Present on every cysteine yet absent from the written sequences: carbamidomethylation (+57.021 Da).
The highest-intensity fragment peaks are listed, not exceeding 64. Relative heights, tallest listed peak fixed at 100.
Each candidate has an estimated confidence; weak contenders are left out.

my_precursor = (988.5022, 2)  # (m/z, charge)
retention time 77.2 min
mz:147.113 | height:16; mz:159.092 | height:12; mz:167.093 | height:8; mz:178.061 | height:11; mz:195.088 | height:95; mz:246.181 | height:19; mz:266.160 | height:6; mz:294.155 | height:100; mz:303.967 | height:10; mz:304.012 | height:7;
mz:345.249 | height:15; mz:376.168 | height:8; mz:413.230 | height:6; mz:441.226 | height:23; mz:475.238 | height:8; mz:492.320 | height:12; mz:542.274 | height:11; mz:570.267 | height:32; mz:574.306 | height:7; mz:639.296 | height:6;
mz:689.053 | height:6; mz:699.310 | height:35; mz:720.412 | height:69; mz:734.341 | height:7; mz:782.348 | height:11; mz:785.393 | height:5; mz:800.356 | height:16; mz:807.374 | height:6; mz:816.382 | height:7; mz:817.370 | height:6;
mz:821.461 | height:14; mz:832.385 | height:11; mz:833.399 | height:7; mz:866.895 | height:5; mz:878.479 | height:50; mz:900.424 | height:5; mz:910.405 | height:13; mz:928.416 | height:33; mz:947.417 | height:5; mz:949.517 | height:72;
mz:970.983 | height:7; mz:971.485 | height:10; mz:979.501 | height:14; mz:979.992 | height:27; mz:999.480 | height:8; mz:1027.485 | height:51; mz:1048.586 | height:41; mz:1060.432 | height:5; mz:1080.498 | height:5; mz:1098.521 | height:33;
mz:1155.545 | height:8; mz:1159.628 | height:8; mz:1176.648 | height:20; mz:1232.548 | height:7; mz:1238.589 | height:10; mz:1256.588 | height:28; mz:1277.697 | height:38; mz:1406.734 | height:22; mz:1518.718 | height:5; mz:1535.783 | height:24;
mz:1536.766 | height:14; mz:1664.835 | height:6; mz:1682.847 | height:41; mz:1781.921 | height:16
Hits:
1. GHVFEETQVAGTPMFVVK (confidence 99%)
PTMs: none | Formula: C90H138N22O26S | Monoisotopic mass: 1974.9873 Da | Intensity explained: 88% | Cleavages seen: 15 of 17 | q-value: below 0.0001 | Source protein: Elongation factor 2 (EEF2, Q3SYU2) | Taxon: Bos taurus | Stretches of unproven order: G1-H2, P13-M14
Peak assignments: {"294.16": "b3", "195.09": "b2", "949.52": "y9", "720.41": "y6", "1027.49": "b9", "878.48": "y8", "1682.85": "y15", "1048.59": "y10", "1277.70": "y12", "699.31": "b6", "1098.52": "b10", "928.42": "b8", "570.27": "b5", "1256.59": "b12", "979.99": "precursor-NH3++", "1535.78": "y14", "441.23": "b4", "1406.73": "y13", "1176.65": "y11", "246.18": "y2", "147.11": "y1", "800.36": "b7", "1781.92": "y16", "345.25": "y3", "979.50": "precursor-H2O++", "821.46": "y7", "910.41": "b8-H2O", "492.32": "y4", "782.35": "b7-H2O", "542.27": "a5", "1238.59": "b12-H2O", "376.17": "int. PMF", "167.09": "a2", "475.24": "int. PMFV", "1159.63": "y11-NH3", "1155.55": "b11", "574.31": "int. PMFVV", "816.38": "b15++", "734.34": "b14-NH3++", "1664.84": "y15-H2O", "413.23": "a4", "807.37": "b15-H2O++", "266.16": "a3", "1080.50": "b10-H2O", "900.42": "a8"}

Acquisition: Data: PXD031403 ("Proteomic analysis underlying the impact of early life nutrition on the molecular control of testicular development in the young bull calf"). The sample under study is from Bos taurus. Sample conditions: material: testes parenchyma. Protein cleavage by trypsin. Acquisition details: instrument Q Exactive, fragmentation HCD.